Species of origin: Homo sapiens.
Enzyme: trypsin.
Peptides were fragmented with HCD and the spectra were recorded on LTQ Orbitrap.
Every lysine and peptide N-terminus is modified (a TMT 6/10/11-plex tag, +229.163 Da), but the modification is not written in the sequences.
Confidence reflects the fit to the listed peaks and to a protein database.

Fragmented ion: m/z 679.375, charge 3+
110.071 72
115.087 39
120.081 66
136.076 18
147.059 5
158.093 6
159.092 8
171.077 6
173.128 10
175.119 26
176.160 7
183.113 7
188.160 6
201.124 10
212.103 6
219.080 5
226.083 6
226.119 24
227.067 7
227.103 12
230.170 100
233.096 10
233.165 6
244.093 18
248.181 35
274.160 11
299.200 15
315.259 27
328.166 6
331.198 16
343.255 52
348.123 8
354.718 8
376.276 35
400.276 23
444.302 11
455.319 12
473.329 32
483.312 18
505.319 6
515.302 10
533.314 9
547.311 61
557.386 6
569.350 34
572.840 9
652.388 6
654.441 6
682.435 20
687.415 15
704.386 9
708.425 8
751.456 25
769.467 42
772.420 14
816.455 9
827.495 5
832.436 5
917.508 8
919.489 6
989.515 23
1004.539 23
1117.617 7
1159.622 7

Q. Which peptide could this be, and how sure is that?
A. LGM(ox)PQFLSTEAQSLLR, confident, 99%

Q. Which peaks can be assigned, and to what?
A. {"immonium F": 120.081, "y1-NH3": 158.093, "y1": 175.119, "tag ion": 230.170, "a1": 315.259, "b1": 343.255, "b2": 400.276, "b3-CH4SO": 483.312, "b3": 547.311, "y6": 687.415, "b5-CH4SO": 708.425, "b5": 772.420, "y7": 816.455, "y8": 917.508, "b6": 919.489, "y9": 1004.539, "y10": 1117.617}

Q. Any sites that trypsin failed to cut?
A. Count: 0.